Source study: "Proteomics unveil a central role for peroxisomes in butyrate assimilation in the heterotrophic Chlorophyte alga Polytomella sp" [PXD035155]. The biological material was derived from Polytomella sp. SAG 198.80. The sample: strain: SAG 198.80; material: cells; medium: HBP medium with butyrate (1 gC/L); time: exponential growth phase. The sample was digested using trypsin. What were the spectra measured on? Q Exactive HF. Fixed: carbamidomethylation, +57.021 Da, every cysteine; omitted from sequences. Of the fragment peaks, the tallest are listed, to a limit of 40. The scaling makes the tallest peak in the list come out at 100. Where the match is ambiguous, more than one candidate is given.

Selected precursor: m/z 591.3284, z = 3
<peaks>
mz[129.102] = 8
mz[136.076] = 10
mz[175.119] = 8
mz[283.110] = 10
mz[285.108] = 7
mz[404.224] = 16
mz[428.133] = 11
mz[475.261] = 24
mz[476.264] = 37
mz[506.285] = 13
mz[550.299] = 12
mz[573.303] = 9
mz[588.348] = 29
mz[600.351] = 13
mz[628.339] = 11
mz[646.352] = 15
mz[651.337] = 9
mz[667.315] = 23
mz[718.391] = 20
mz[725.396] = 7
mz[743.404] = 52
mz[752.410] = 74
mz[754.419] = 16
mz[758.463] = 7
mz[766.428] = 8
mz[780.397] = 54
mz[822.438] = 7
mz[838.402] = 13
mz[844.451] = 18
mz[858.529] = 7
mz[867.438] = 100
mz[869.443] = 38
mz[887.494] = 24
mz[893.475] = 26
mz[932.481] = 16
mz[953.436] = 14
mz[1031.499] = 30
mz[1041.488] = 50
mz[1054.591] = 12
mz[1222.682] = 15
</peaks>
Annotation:
  743.40 y7
  718.39 b7
  844.45 y8
  1222.68 y12
  646.35 y6
  506.29 b10-H2O 2+
  550.30 b5
  1054.59 y10
  628.34 y6-H2O
  129.10 y1-H2O
  725.40 y7-H2O
Candidates:
  IELGHPAPITPNQGSLK | highly likely, 90%
Molecular formula: C79H130N22O24 | Precursor mass error: +0.3 ppm | Share of listed intensity explained: 21% | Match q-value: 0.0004 | Source protein: Ribosomal RNA-processing protein 42 (PPAR00522_LOCUS2007, A0A7S0UKW6) | Residues: 60-76 | Residues whose order the peaks leave open: I1-H5, P6-A7, P8-I9, N12-K17